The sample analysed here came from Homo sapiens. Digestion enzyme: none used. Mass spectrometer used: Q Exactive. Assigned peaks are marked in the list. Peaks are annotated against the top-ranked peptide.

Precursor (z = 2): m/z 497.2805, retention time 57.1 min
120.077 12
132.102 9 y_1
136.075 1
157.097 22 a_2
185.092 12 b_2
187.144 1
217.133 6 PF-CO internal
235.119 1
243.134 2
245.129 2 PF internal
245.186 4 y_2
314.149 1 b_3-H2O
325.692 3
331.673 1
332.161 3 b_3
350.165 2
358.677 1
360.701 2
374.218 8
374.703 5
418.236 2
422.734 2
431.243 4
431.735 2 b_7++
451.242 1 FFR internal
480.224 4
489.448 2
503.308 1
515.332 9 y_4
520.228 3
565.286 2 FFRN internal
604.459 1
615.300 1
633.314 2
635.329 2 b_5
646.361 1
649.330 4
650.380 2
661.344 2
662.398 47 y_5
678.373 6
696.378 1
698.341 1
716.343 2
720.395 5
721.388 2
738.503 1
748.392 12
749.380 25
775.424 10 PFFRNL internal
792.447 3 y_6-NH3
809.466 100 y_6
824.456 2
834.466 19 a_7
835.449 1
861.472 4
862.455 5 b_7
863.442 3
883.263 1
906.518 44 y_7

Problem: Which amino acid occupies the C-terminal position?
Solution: Leucine or isoleucine (L/I)

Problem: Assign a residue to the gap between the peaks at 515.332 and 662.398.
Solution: The two peaks differ by 147.066; this matches phenylalanine (F), residue mass 147.068.

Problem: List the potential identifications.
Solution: SPFFRNLL - 0.99

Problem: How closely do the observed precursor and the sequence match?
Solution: That is an error of +2.1 ppm, since the calculated m/z is 497.2795.

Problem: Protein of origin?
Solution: BTB/POZ domain-containing protein 7 (BTBD7, Q9P203), residues 285 to 292.

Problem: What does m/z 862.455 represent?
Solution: That's b_7 at m/z 862.455, in other words the first 7 residues (SPFFRNL), charge 1+.

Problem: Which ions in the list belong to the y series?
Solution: y1, y2, y4, y5, y6 and y7.